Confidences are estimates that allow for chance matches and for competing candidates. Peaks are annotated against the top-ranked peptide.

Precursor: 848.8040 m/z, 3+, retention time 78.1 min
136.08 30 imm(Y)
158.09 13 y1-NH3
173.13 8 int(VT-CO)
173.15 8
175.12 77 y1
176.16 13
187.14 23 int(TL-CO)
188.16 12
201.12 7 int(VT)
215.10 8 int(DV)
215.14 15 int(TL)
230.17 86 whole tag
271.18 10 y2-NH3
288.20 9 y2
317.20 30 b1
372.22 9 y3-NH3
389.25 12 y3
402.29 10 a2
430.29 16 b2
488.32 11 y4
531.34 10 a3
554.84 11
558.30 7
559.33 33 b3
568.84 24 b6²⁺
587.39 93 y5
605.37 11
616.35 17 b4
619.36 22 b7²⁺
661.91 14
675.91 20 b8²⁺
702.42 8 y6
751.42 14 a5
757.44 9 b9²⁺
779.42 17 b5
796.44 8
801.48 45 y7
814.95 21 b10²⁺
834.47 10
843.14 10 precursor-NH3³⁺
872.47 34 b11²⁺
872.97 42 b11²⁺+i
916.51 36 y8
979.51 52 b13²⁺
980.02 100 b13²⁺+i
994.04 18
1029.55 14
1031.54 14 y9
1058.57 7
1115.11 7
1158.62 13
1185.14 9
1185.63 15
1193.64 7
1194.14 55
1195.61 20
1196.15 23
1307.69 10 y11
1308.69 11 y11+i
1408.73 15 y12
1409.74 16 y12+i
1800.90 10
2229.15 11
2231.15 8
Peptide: (tmt)-SLEGYK(tmt)TLYDDVDVVTIR 99%
Precursor error: +0.5 ppm | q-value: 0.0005

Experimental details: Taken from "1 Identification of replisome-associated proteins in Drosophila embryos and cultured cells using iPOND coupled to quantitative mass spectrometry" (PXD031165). Source species: Drosophila melanogaster. The proteins were cleaved with trypsin. Fragmentation used: HCD.